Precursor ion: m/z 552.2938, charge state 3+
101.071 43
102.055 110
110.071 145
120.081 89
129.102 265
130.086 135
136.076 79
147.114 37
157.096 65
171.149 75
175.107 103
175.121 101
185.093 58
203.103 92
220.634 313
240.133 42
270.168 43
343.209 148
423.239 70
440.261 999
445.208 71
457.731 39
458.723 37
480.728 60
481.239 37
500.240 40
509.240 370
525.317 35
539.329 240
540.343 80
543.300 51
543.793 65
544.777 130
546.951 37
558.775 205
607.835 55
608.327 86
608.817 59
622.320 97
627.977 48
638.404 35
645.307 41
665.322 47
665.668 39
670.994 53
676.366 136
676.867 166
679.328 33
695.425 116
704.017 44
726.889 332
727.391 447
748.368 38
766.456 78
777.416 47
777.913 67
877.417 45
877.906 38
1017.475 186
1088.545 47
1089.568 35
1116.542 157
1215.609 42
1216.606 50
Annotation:
102.055,imm(E)
110.071,imm(H)
129.102,int GV-CO
136.076,imm(Y)
157.096,int GV
175.107,a2
175.121,y1
185.093,b2-H2O
203.103,b2
220.634,y4^2
270.168,y5^2
343.209,y3
423.239,y4-NH3
440.261,y4
445.208,b7^2
480.728,b8^2
500.240,b9-H2O^2
509.240,b9^2
539.329,y5
558.775,b10^2
607.835,y11^2
638.404,y6
676.366,y12^2
676.867,y12^2+i
695.425,y7
726.889,y13^2
727.391,y13^2+i
766.456,y8
777.416,y14^2
777.913,y14^2+i
1017.475,b9
1088.545,a10
1116.542,b10
1215.609,b11
1216.606,b11+i
Likeliest peptide: TTTHRYEAGVVPPAR - 99%
Modifications: none
Monoisotopic mass: 1653.8587 Da
Cleavages seen: 11 of 14
Neutral mass: 1653.860 Da
Termini: one end was not made by the enzyme
Order not shown by the fragments: R5-E7, P13-A14

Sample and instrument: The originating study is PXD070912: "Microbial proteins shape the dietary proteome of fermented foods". The sample: material: tempeh; extract: SDS lysate, S-Trap tryptic peptides. Digestion enzyme: trypsin. MS2 spectra: HCD, acquired on Orbitrap Exploris 480.